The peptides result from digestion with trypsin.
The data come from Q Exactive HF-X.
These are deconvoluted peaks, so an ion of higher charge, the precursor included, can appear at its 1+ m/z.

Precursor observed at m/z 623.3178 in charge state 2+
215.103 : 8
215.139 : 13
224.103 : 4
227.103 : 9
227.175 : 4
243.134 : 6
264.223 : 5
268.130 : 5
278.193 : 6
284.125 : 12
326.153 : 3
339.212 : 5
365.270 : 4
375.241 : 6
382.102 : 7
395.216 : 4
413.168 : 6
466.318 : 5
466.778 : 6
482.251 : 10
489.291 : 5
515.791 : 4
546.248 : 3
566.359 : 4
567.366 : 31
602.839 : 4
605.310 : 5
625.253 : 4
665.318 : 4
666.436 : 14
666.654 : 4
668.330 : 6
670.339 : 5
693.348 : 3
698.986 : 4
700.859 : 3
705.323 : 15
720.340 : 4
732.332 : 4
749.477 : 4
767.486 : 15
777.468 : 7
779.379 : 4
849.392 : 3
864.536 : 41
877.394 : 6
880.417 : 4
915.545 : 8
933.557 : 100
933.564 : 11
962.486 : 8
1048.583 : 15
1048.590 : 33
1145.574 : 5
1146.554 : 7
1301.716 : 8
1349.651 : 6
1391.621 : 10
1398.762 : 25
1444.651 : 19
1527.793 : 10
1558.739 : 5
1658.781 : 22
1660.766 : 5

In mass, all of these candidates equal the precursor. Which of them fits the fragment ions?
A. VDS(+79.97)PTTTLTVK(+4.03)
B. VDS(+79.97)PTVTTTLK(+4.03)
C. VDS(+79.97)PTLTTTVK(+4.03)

Answer: B
The b and y ion matches total 6 for A, 10 for B and 6 for C.

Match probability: 0.99
Identified fragments: 215.10 is b2, 215.14 is internal TL, 264.22 is y2, 284.13 is b3-H3PO4, 365.27 is y3, 375.24 is y7-H2O++, 382.10 is b3, 466.32 is y4, 567.37 is y5, 666.44 is y6, 749.48 is y7-H2O, 767.49 is y7, 864.54 is y8, 933.56 is y9-H3PO4, 1048.58 is y10-H3PO4, 1146.55 is y10